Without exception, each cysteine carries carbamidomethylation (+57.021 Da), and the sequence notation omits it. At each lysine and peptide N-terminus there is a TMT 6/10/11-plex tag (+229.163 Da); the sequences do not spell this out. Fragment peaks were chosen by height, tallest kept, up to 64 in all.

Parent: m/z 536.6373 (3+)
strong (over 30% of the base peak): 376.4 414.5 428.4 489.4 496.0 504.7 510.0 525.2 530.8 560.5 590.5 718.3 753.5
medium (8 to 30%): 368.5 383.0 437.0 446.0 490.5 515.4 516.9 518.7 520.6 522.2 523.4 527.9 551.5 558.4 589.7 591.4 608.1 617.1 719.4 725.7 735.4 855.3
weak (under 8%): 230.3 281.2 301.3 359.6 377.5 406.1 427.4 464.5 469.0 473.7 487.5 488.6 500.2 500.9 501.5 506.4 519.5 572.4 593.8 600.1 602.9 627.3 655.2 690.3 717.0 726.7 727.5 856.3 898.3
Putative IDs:
#1 QSLCHYTLK (confidence 99%)
Molecular formula: C66[13C]8H120N16[15N]2O19S | Calculated mass: 1606.8907 Da | Mass error: -0.4 ppm | Intensity explained: 62% | Bond coverage: 6 of 8 | Source protein: Protein O-glucosyltransferase 2 (POGLUT2, Q6UW63) | Protein's organism: Homo sapiens | Measured neutral mass: 1606.890 Da | Residues whose order the peaks leave open: Q1-L3
Labelled peaks: 368.5 y4-H2O++, 376.4 y1, 428.4 b5++, 437.0 y5-H2O++, 446.0 y5++, 489.4 y2, 490.5 y2 iso1, 510.0 b6++, 516.9 y6-H2O++, 530.8 prec-H2O+++, 551.5 b7-H2O++, 558.4 b3, 560.5 b7++, 572.4 y3-H2O, 590.5 y3, 591.4 y3 iso1, 608.1 b8-H2O++, 617.1 b8++ or y8-H2O++, 718.3 b4, 719.4 b4 iso1, 753.5 y4

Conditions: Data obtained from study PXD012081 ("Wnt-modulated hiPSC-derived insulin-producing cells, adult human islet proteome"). Origin (species): Homo sapiens. Experimental condition: run type: fraction series; material: hiPSC-derived pancreatic endocrine cells and adult pancreatic islets (mixed in TMT pool); extract: basic pH reversed-phase peptide fraction. Protein cleavage by trypsin. The measurements used Orbitrap Fusion as the mass spectrometer and CID for fragmentation. MS2 resolution: low (0.5 m/z tolerance).